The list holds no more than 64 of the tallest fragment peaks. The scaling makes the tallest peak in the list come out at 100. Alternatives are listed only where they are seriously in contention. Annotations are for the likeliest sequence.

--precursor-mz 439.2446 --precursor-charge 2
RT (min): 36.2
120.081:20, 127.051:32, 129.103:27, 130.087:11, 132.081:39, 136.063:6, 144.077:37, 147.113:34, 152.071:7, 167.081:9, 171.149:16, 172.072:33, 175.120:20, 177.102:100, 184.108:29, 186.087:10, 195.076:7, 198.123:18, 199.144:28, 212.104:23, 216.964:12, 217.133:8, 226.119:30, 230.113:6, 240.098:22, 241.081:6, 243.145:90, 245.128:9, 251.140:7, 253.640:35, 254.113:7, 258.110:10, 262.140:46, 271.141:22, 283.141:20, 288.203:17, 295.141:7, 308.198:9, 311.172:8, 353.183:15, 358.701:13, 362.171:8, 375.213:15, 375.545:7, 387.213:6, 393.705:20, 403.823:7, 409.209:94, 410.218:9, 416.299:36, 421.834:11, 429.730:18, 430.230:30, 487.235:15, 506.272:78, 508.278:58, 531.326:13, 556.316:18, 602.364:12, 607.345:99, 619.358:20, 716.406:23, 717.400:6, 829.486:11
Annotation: 147.11 = y1+, 262.14 = y2+, 409.21 = y3+, 508.28 = y4+, 607.35 = y5+, 172.07 = b1+, 271.14 = b2+, 129.10 = y1-H2O+, 130.09 = y1-NH3+, 254.11 = b2-NH3+, 353.18 = b3-NH3+, 144.08 = a1+, 243.15 = a2+, 362.17 = int. VFD, 120.08 = immonium F
First choice: (+57.02)-NVVVFDK (80%) / another sequence or form (20%)
Measured neutral mass: 876.475 Da

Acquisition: Biological source: Homo sapiens. Enzyme: trypsin. The measurements used Q Exactive as the mass spectrometer and HCD for fragmentation.